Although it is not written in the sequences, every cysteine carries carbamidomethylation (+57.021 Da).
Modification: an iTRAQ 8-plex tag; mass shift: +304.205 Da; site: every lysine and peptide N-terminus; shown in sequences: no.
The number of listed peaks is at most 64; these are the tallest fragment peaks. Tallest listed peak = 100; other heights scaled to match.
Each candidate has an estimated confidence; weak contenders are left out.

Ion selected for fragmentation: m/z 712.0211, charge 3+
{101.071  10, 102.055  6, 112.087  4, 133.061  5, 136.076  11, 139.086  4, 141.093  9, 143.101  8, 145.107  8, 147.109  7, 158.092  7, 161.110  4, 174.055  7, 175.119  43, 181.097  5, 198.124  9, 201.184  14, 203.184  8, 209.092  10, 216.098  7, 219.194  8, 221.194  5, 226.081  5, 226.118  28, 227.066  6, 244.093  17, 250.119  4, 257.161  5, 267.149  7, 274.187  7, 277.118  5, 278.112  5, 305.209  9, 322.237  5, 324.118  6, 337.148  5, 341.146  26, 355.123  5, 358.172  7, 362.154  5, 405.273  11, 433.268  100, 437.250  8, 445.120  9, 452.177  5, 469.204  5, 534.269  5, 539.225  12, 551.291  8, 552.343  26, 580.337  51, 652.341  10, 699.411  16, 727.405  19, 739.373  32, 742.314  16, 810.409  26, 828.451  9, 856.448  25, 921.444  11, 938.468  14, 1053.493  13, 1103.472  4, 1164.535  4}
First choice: QFFEPQDQASTNYVR
Confidence in the match: 99%
Alternatives: none in contention
PTMs: only the fixed ones
Calculated mass: 2133.0434 Da
Intensity explained: 75%
Bond coverage: 13 of 14
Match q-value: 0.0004
Order not fixed by the main ion series: P5-Q6
Matched peaks:
{101.071  10 <imm. Q>, 102.055  6 <imm. E>, 112.087  4 <imm. R-NH3>, 133.061  5 <?>, 136.076  11 <imm. Y>, 139.086  4 <?>, 141.093  9 <?>, 143.101  8 <?>, 145.107  8 <?>, 147.109  7 <?>, 158.092  7 <y1-NH3>, 161.110  4 <?>, 174.055  7 <?>, 175.119  43 <y1>, 181.097  5 <?>, 198.124  9 <internal PQ-CO>, 201.184  14 <?>, 203.184  8 <?>, 209.092  10 <?>, 216.098  7 <internal TN>, 219.194  8 <?>, 221.194  5 <?>, 226.081  5 <?>, 226.118  28 <internal PQ>, 227.066  6 <?>, 244.093  17 <internal QD>, 250.119  4 <internal NY-CO>, 257.161  5 <y2-NH3>, 267.149  7 <?>, 274.187  7 <y2>, 277.118  5 <internal FE>, 278.112  5 <internal NY>, 305.209  9 <intact tag>, 322.237  5 <?>, 324.118  6 <?>, 337.148  5 <?>, 341.146  26 <internal PQD>, 355.123  5 <?>, 358.172  7 <?>, 362.154  5 <?>, 405.273  11 <a1>, 433.268  100 <b1>, 437.250  8 <y3>, 445.120  9 <?>, 452.177  5 <?>, 469.204  5 <internal PQDQ>, 534.269  5 <y4-NH3>, 539.225  12 <?>, 551.291  8 <y4>, 552.343  26 <a2>, 580.337  51 <b2>, 652.341  10 <y5>, 699.411  16 <a3>, 727.405  19 <b3>, 739.373  32 <y6>, 742.314  16 <?>, 810.409  26 <y7>, 828.451  9 <a4>, 856.448  25 <b4>, 921.444  11 <y8-NH3>, 938.468  14 <y8>, 1053.493  13 <y9>, 1103.472  4 <?>, 1164.535  4 <y10-NH3>}

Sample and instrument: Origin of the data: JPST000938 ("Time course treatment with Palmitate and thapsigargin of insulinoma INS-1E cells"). The sample was prepared from Rattus rattus. The sample: material: INS-1E insulinoma cells; strain: INS-1E. Peptides were generated by digestion with trypsin. Fragmentation: HCD; instrument: LTQ Orbitrap Velos.